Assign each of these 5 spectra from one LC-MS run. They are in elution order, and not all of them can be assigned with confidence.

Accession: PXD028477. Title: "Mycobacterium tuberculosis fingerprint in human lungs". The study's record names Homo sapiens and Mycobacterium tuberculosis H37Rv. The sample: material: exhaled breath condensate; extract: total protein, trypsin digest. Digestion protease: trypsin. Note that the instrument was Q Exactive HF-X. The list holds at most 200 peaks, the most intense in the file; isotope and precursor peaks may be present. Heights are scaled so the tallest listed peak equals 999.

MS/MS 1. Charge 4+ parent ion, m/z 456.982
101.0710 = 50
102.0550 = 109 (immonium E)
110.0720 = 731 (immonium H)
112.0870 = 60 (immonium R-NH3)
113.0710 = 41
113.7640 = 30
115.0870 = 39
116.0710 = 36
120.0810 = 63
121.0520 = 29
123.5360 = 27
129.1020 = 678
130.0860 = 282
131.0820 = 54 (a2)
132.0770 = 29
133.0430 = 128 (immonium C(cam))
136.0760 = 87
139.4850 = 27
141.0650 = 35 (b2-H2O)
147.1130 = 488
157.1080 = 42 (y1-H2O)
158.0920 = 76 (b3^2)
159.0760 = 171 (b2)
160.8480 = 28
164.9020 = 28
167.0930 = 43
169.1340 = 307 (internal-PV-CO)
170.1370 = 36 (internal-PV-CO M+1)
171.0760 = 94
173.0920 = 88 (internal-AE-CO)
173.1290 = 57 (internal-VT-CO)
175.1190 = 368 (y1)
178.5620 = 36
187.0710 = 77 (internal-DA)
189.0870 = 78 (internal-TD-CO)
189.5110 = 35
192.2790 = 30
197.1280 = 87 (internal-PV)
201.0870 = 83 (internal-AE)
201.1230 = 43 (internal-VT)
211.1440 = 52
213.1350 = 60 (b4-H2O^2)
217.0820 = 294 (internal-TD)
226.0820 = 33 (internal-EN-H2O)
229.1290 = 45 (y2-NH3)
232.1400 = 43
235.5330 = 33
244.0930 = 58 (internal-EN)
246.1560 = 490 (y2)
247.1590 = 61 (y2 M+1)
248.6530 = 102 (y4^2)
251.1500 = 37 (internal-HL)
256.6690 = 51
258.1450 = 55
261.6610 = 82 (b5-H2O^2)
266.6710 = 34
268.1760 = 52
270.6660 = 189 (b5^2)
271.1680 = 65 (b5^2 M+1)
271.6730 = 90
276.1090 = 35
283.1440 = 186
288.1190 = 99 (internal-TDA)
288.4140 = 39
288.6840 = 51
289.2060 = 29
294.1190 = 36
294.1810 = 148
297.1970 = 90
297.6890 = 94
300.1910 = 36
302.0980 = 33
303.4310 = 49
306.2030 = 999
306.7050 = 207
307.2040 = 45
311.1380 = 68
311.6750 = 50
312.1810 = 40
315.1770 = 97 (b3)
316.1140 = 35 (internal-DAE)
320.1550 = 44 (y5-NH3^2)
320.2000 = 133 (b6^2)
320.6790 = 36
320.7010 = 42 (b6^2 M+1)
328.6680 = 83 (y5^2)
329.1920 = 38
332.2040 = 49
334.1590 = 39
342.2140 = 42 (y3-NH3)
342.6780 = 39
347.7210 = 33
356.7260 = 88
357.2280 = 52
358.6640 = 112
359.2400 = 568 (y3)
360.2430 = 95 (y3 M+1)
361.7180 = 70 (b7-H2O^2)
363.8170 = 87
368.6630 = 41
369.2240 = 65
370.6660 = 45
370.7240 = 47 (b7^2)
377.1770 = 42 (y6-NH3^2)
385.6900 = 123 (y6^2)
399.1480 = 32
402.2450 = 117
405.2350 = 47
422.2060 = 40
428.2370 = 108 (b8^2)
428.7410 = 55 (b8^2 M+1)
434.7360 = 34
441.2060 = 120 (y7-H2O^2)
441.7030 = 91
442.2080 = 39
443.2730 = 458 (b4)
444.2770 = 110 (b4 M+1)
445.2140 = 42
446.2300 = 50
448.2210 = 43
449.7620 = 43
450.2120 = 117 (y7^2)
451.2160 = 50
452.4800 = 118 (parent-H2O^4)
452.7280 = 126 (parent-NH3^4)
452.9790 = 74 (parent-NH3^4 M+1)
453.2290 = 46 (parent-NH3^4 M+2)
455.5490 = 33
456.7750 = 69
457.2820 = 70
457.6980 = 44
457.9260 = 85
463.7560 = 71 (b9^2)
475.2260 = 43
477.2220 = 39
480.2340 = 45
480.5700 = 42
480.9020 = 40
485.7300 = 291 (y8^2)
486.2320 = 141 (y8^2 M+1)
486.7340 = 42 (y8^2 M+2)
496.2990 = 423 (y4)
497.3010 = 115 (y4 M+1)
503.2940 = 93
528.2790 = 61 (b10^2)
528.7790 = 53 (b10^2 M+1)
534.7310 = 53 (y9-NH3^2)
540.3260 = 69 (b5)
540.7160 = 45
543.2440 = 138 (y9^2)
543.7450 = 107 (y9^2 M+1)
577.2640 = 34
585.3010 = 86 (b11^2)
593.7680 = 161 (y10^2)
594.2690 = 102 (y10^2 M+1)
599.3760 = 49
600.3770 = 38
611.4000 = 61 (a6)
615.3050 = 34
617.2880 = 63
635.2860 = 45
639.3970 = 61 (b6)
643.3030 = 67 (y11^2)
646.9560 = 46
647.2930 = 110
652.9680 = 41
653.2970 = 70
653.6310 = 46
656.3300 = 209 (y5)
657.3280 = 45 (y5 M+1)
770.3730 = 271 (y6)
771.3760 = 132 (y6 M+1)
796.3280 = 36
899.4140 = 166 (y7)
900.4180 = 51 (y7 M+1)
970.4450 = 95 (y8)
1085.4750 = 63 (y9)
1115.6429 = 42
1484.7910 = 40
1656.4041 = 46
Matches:
#1 GTRKPVTDAENC[Carbamidomethyl]HLAR, 0.99
Calculated mass: 1823.9061 Da
Intensity explained: 57%
Bonds covered: 14 of 15
Precursor neutral mass: 1823.899 Da

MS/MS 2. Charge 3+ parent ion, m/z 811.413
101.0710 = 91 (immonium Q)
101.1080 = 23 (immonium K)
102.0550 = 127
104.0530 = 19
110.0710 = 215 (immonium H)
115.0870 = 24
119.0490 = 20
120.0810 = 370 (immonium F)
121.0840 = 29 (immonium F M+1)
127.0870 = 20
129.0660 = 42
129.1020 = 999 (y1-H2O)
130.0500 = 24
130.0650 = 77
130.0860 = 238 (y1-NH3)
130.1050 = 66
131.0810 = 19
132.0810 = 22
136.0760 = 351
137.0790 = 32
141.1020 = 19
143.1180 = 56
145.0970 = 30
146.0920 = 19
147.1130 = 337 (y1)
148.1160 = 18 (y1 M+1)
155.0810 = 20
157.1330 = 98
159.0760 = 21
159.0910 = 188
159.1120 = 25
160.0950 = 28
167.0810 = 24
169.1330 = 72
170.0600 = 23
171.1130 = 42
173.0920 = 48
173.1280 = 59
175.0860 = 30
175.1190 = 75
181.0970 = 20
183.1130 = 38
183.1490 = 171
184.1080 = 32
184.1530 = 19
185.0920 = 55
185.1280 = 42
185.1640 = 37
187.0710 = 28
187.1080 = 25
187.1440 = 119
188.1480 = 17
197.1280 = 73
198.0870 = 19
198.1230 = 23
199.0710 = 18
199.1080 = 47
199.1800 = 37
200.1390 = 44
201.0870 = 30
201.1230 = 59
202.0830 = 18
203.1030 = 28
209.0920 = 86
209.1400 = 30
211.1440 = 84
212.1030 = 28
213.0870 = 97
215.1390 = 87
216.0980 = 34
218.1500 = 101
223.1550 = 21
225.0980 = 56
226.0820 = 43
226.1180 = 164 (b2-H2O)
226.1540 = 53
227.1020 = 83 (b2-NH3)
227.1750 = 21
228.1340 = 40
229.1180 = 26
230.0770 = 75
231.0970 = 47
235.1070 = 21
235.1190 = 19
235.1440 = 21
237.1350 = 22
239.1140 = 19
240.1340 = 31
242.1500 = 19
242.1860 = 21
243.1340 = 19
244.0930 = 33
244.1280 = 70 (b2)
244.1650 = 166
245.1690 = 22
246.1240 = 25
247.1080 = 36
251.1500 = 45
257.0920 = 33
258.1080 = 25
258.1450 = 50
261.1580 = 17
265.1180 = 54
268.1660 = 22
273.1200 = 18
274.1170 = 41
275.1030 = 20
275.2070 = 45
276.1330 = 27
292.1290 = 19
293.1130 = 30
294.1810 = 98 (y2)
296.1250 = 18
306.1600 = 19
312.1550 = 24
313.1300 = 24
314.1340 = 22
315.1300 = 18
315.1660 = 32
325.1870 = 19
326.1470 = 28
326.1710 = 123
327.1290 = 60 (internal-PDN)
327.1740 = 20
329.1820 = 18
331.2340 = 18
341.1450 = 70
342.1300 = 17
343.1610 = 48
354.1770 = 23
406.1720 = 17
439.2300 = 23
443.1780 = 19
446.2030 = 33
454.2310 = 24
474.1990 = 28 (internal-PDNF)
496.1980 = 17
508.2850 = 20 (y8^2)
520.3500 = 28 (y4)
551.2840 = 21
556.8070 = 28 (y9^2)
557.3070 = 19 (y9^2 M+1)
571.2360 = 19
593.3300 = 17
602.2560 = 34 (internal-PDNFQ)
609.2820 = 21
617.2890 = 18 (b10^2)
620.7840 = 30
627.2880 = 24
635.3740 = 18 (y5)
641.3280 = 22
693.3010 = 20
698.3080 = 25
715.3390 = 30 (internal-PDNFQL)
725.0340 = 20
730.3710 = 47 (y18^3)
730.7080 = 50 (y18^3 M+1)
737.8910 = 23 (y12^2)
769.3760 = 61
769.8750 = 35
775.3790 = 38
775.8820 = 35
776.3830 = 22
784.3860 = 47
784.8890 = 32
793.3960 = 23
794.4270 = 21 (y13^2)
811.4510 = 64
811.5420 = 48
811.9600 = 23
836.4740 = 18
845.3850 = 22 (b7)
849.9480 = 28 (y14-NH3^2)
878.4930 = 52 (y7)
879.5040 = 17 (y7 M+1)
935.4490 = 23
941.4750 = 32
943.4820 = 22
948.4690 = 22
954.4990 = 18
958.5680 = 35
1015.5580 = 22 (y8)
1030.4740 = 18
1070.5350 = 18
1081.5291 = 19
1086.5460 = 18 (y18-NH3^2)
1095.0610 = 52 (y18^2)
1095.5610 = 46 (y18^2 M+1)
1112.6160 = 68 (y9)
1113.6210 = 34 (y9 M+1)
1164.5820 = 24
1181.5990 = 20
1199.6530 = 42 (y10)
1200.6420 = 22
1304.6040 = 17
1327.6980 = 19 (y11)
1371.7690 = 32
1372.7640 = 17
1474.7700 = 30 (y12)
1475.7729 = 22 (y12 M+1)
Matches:
#1 DKPDNFQLFQSPHGK[Carboxymethyl]DLLFK, 0.40
Precursor neutral mass: 2431.217 Da

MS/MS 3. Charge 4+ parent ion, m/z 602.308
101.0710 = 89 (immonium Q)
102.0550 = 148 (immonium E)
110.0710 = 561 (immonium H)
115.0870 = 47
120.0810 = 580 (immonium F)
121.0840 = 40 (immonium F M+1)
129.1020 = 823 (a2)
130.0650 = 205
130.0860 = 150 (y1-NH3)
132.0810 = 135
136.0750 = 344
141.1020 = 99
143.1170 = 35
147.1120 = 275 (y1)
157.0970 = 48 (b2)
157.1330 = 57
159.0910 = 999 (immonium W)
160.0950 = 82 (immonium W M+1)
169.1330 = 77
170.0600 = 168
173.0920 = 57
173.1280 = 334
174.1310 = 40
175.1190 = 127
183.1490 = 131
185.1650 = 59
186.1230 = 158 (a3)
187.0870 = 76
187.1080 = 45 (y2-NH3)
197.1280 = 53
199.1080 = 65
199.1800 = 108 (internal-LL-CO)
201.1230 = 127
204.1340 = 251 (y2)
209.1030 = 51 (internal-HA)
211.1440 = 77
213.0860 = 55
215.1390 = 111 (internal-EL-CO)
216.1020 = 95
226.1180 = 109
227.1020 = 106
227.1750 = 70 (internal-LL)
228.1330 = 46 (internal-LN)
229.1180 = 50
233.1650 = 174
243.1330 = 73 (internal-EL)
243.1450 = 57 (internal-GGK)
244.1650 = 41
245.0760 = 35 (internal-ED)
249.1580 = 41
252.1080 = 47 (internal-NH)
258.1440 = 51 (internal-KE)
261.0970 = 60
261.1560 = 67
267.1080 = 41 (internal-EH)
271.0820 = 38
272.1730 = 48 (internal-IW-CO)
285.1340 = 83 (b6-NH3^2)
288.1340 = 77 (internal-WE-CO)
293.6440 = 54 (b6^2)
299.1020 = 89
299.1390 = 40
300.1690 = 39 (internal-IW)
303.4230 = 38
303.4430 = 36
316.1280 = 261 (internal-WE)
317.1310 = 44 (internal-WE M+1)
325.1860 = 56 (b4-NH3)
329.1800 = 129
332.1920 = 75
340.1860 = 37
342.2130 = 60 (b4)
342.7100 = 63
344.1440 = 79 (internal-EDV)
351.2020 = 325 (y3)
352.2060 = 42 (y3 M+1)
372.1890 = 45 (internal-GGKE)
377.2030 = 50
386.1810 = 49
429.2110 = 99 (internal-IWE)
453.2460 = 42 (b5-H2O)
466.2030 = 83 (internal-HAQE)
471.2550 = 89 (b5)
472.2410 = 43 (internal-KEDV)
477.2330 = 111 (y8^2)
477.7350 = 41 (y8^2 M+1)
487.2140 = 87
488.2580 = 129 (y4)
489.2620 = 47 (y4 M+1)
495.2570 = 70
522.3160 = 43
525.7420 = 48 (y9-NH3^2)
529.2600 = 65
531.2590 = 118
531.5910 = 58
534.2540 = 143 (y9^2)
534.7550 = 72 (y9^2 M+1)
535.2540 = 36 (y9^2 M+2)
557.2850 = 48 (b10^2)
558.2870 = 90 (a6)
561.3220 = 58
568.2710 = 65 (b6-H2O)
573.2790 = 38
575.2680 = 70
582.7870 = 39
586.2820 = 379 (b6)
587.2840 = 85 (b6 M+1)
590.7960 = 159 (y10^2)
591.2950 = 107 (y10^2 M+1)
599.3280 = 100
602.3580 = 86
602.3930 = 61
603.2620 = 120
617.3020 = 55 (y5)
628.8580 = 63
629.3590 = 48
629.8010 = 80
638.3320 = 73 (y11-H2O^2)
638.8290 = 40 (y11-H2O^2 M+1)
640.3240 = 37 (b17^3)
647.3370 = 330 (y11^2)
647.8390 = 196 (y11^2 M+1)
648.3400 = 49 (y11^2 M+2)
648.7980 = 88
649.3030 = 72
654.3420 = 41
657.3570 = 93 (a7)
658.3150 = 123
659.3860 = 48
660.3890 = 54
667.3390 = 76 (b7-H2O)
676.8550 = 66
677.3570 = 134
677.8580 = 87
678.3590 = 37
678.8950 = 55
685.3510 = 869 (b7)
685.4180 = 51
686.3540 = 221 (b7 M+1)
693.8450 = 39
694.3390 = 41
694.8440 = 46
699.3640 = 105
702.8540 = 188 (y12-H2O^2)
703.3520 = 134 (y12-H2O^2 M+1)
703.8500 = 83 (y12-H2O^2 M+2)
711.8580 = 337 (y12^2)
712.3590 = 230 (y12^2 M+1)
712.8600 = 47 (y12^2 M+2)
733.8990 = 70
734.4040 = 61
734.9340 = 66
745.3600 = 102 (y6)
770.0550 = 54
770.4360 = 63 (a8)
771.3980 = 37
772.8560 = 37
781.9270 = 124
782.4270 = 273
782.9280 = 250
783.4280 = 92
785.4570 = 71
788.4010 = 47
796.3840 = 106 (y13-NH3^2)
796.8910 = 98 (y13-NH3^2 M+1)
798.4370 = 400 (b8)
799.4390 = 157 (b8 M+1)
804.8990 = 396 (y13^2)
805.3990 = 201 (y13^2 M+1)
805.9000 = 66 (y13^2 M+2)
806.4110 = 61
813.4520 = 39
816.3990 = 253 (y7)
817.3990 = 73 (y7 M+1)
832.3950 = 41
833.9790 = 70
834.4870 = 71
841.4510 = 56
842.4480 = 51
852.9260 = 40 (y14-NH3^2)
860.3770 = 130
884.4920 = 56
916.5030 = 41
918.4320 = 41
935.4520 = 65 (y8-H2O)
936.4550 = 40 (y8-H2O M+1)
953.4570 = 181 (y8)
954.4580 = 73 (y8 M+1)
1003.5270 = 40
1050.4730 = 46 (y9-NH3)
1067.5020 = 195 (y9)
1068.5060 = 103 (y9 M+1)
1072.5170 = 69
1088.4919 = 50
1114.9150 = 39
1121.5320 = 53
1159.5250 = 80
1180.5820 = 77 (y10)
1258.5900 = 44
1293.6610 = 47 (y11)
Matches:
#1 VGGKEDVIWELLNHAQEHFGK, 0.99
Calculated mass: 2405.2128 Da
Intensity explained: 63%
Bonds covered: 18 of 20
Precursor neutral mass: 2405.203 Da

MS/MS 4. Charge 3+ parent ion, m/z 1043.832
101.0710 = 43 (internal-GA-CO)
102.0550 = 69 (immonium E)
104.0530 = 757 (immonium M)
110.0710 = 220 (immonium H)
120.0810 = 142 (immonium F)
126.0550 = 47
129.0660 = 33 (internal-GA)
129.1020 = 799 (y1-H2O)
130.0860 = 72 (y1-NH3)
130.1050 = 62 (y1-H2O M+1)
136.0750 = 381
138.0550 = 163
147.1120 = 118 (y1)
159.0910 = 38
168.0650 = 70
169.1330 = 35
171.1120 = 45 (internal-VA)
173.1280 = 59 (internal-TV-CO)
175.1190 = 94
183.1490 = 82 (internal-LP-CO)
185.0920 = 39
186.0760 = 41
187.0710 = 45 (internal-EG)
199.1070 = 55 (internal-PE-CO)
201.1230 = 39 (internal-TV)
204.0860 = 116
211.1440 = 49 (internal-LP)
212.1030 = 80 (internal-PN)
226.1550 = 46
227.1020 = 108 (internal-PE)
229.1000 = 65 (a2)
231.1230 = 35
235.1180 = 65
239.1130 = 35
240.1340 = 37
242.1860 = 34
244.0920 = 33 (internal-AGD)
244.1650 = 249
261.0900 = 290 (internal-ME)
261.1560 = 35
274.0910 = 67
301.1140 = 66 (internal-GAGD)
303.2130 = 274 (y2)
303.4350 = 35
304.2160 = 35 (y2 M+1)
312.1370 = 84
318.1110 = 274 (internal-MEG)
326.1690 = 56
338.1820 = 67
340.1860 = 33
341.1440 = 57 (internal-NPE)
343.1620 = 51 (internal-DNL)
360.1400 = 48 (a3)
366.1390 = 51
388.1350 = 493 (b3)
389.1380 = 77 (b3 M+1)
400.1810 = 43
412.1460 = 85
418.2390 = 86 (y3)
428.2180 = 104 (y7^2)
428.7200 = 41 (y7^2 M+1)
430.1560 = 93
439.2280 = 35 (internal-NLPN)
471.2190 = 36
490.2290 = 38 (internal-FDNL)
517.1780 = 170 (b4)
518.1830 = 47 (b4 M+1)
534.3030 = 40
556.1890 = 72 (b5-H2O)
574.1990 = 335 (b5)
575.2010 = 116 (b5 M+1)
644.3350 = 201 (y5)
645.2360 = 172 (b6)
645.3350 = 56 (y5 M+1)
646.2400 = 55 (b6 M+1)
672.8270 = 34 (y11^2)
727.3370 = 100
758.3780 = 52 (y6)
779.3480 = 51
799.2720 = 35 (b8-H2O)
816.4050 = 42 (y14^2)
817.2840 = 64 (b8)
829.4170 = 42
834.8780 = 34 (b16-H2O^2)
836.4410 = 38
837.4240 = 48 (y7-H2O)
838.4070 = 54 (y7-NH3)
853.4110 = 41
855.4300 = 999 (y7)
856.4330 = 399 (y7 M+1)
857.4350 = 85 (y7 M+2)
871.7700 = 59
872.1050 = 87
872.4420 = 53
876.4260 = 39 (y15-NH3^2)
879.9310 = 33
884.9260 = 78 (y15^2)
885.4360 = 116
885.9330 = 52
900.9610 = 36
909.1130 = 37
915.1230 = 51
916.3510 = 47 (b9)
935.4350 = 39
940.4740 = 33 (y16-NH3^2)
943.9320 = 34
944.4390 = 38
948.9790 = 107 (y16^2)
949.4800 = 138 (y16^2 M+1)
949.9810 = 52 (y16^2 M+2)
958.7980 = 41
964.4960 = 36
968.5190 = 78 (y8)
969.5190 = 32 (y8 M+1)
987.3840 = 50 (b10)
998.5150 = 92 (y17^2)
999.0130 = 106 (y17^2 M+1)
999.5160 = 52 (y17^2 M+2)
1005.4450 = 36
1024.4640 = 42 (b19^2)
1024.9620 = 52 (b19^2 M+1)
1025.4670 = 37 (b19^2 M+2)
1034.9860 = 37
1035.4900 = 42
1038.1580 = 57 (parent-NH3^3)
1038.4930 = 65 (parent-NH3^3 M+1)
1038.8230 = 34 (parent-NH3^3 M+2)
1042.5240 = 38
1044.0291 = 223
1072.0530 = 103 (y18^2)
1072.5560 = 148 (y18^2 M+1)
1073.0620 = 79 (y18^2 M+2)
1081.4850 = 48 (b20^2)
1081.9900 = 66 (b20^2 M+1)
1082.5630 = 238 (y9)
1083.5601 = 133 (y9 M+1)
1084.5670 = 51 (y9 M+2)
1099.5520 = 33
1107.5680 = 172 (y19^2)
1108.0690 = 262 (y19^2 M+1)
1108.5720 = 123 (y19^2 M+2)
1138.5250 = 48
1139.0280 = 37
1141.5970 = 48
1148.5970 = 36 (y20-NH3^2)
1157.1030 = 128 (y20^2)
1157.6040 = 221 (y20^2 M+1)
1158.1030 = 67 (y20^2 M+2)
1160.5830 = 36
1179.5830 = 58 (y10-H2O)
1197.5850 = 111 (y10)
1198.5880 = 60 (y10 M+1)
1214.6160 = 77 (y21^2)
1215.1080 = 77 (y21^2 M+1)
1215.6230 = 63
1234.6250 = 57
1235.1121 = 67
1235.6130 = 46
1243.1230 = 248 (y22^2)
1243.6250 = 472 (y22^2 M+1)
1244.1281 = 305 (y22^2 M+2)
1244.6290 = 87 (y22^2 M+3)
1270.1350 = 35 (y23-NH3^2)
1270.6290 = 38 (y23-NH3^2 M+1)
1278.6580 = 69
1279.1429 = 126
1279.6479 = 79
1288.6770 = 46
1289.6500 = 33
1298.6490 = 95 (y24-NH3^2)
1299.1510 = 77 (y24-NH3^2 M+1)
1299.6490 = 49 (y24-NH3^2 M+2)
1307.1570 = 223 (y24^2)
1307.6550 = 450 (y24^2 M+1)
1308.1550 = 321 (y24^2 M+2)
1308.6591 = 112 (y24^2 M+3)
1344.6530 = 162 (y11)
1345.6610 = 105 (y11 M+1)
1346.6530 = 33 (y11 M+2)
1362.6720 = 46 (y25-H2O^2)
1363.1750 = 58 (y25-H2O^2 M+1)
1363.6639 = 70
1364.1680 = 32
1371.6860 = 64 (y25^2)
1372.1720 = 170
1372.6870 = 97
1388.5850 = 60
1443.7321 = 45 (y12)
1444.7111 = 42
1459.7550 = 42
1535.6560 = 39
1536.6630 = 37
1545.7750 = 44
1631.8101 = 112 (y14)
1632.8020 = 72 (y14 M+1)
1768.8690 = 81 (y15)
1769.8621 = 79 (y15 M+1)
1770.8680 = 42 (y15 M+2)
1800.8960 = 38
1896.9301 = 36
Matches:
#1 C[Pyro-carbamidomethyl]LMEGAGDVAFVKHSTVFDNLPNPEDRK, 0.70
Precursor neutral mass: 3128.474 Da

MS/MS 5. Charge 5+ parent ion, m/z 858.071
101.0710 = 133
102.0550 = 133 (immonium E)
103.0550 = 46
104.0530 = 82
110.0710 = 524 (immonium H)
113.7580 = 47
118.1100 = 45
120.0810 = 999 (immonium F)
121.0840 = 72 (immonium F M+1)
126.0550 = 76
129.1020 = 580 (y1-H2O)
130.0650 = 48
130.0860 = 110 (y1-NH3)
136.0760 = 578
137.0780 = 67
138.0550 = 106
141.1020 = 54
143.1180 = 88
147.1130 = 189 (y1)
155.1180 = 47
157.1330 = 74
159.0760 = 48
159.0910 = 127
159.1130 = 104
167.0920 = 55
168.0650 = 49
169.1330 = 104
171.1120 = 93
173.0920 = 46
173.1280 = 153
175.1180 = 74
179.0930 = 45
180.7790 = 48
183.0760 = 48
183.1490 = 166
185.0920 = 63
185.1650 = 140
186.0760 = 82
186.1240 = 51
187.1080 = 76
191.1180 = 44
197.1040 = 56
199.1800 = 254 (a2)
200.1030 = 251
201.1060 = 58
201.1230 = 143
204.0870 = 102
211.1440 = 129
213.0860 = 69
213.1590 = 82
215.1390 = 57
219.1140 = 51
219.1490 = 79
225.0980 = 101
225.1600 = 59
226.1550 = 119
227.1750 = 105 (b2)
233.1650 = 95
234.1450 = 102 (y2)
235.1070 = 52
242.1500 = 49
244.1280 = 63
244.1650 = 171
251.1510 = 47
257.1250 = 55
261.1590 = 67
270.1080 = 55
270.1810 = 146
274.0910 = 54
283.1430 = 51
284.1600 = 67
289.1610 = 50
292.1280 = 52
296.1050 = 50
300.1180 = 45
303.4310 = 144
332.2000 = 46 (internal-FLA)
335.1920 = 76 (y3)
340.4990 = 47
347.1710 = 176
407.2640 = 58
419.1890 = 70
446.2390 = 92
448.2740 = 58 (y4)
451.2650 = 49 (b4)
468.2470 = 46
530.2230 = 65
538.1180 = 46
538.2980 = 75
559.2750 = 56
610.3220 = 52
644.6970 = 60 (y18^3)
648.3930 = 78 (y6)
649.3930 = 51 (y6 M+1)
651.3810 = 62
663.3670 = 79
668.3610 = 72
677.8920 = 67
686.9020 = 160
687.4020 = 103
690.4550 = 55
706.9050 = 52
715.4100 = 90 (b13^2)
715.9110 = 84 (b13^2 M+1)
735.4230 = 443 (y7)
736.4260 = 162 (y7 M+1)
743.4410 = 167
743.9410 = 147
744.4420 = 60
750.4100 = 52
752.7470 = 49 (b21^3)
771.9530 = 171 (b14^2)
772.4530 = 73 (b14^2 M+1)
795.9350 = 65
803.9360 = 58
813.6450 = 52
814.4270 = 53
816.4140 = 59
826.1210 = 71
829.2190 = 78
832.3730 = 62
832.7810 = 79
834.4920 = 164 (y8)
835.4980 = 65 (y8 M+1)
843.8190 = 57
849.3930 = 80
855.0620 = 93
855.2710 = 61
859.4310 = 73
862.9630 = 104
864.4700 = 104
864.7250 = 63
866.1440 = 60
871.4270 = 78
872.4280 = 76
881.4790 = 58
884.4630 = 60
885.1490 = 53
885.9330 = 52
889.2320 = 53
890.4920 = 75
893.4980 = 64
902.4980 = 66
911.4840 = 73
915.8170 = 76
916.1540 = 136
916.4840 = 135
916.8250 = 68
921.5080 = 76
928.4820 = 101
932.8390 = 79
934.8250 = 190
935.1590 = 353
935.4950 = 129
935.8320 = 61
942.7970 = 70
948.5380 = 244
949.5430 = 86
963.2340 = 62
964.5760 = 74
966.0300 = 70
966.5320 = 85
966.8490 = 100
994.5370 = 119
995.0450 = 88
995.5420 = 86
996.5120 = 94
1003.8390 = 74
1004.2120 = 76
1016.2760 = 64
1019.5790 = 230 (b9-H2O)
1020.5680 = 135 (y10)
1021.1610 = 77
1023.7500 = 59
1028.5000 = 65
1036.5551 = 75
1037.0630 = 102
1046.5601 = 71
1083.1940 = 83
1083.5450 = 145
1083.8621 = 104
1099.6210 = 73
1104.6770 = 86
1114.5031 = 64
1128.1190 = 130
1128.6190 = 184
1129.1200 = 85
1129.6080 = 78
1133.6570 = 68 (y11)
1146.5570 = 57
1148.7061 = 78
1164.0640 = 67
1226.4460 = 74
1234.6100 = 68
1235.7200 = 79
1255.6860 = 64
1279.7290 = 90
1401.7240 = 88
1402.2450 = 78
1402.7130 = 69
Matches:
#1 LLSHC[Carbamidomethyl]LLVTLAAHLPAEFTPAVHASLDKFLAS[Formyl]VSTVLTSK, 0.35
Precursor neutral mass: 4285.319 Da